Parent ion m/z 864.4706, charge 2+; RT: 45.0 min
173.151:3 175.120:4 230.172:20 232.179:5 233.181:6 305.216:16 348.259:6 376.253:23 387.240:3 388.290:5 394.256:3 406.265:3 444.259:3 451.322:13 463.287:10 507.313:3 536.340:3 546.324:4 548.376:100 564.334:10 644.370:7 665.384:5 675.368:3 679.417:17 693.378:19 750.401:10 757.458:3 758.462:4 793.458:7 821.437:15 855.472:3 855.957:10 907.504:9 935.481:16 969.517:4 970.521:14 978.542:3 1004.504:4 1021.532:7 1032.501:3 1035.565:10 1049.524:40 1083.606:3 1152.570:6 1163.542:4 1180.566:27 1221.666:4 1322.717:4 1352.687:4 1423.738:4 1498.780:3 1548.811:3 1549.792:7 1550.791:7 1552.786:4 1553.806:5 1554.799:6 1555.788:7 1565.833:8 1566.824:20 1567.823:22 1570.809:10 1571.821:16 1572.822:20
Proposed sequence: (+304.21)-ASTEGANNMPK(+304.21) (prob. 99%)
Modifications: a TMTpro tag on the N-terminus and a TMTpro tag on K11
Precursor mass error: +5.6 ppm
Protein's organism: Mus musculus
Measured neutral mass: 1726.927 Da
Order taken from the database: none
Fragment annotation: 305.22 tag ion, 348.26 a1, 376.25 b1, 451.32 y1, 463.29 b2, 536.34 a3, 546.32 b3-H2O, 548.38 y2, 564.33 b3, 665.38 a4, 675.37 b4-H2O, 679.42 y3, 693.38 b4, 750.40 b5, 793.46 y4, 821.44 b6, 855.47 parent-H2O++, 855.96 parent-NH3++, 907.50 y5, 935.48 b7, 978.54 y6, 1021.53 a8, 1032.50 b8-NH3, 1035.57 y7, 1049.52 b8, 1152.57 a9, 1163.54 b9-NH3, 1180.57 b9, 1352.69 y10

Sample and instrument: Sampled organism(s): Mus musculus. The study examines how protein solubility in mouse cerebellum changes with age, profiling soluble and insoluble (insolubilome) tissue fractions. Samples were pooled in one 18-plex TMT set, and each run is one basic pH reverse phase fraction of that pooled mix. Conditions of this sample: run type: fraction series; material: cerebellum; fraction: 64. Proteins were proteolysed with trypsin. Peptides were fragmented with HCD and the spectra were recorded on Orbitrap Exploris 480.